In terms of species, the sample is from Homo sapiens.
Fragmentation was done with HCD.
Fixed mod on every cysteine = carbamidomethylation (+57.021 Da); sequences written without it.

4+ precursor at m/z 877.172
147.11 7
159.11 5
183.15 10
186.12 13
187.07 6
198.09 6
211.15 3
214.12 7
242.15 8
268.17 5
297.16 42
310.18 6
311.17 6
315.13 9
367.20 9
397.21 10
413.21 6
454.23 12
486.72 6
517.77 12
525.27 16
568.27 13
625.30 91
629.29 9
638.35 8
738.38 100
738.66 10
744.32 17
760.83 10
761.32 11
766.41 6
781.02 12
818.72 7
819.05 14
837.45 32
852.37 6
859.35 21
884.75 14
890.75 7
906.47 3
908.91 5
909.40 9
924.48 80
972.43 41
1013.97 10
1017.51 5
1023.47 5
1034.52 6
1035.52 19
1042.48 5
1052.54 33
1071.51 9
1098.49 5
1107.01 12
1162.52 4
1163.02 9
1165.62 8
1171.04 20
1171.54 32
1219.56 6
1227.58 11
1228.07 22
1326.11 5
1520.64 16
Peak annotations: y1 +K = 147.11, y2 +Y = 310.18, y3 +G = 367.20, y4 +S = 454.23, y5 +N = 568.27, y6 +G = 625.30, y7 +L = 738.38, y8 +V = 837.45, y9 +S = 924.48, y10 +Q = 1052.54, y11 +L = 1165.62, b13^2+ = 852.37, b14^2+ +I = 908.91, b16^2+ +PI = 1013.97, b17^2+ +G = 1042.48, b18^2+ +E = 1107.01, b19^2+ +Q = 1171.04, b19^3+ = 781.02, b20^2+ +L = 1227.58, b20^3+ = 818.72, y9-H2O = 906.47, y10-H2O = 1034.52, y10-NH3 = 1035.52, y10-H2O^2+ = 517.77, b18-NH3^2+ = 1098.49, b19-NH3^2+ = 1162.52, b22-H2O^2+ = 1326.11, IP-CO internal = 183.15, GE internal = 187.07, IP internal = 211.15, QL internal = 242.15, PIG internal = 268.17, GEQ internal = 315.13, PIGE internal = 397.21, PIGEQ internal = 525.27, PIGEQL internal = 638.35, b20^3+ iso1 = 819.05, b19-NH3^2+ iso1 = 1163.02, b19^2+ iso1 = 1171.54
Top candidate: [-17.0265]-QLMDMVRCQQRNCIPIGEQLQSVLGNSGYK
Conf.: highly likely, 90%
PTMs: cyclisation to pyroglutamate on the N-terminus
Bonds covered: 16 of 29
Protein: ATPase PAAT (PAAT, Q9H8K7)
Residues: 206-235
Precursor neutral mass: 3504.659 Da
Order not fixed by the main ion series: Q1-C13, P15-I16